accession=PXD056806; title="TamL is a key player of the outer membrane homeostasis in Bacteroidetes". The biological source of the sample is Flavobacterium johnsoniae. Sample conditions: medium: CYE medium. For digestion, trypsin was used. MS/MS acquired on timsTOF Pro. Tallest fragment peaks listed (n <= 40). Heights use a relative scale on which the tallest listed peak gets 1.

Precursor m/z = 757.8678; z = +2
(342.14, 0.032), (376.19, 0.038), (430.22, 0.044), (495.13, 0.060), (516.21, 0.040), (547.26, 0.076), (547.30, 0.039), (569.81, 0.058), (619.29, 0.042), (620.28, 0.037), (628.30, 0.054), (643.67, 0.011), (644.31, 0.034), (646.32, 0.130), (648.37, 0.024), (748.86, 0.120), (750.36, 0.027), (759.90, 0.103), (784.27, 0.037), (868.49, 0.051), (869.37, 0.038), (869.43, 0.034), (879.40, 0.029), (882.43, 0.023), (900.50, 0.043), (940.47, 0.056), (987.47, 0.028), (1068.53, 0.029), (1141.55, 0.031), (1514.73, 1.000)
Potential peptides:
1. EVFAQAIHENSNR, 0.90
Modified residues: none; Precursor error: -4.2 ppm; Matched intensity: 16%; Backbone bonds with an ion: 5 of 12; Measured neutral mass: 1513.721 Da; Order not shown by the fragments: E1-F3, I7-H8, E9-R13
Peaks accounted for: b3 = 376.19, y5 = 619.29, b6-H2O = 628.30, b6 = 646.32, y7 = 869.43, y8 = 940.47, y9 = 1068.53